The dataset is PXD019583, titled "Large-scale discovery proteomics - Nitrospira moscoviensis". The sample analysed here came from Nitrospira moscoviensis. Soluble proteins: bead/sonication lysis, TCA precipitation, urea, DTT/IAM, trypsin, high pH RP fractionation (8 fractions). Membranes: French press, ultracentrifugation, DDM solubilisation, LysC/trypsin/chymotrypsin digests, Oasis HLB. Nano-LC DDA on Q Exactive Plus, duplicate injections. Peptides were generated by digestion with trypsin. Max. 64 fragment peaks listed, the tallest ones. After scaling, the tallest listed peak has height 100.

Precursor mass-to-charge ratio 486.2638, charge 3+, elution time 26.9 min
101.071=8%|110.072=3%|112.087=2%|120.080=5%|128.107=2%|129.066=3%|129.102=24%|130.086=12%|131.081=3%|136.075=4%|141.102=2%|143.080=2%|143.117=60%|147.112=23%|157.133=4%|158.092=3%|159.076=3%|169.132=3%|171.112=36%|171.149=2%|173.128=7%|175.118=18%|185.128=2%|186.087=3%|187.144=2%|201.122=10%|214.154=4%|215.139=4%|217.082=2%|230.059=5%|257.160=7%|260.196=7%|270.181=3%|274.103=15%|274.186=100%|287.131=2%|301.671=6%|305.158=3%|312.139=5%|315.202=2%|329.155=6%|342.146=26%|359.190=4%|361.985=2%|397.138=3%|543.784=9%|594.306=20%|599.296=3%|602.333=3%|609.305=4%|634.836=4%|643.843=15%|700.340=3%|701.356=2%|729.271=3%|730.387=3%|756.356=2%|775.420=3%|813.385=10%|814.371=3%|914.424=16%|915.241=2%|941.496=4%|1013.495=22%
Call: AVVTGQAIDRGDVR
Probability: 99%
Modified residues: none
Monoisotopic mass: 1455.7794 Da
Error: -6.7 ppm
Intensity explained: 57%
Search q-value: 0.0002
Species: Nitrospira moscoviensis
Neutral mass: 1455.770 Da
Order not fixed by the main ion series: A1-V2, G5-D9, R10-D12
Ions assigned: 101.07 immonium Q, 112.09 immonium R-NH3, 131.08 internal TG-CO, 143.12 a2, 157.13 internal AI-CO, 158.09 y1-NH3, 159.08 internal TG, 171.11 b2, 173.13 internal VT-CO, 175.12 y1, 185.13 internal AI, 186.09 internal GQ, 201.12 internal VT, 257.16 y2-NH3, 270.18 b3, 274.19 y2, 287.13 internal TGQ, 301.67 y5++, 329.16 internal DRG, 543.78 y10++, 594.31 y11++, 602.33 y5, 634.84 y12-H2O++, 643.84 y12++, 700.34 y6-NH3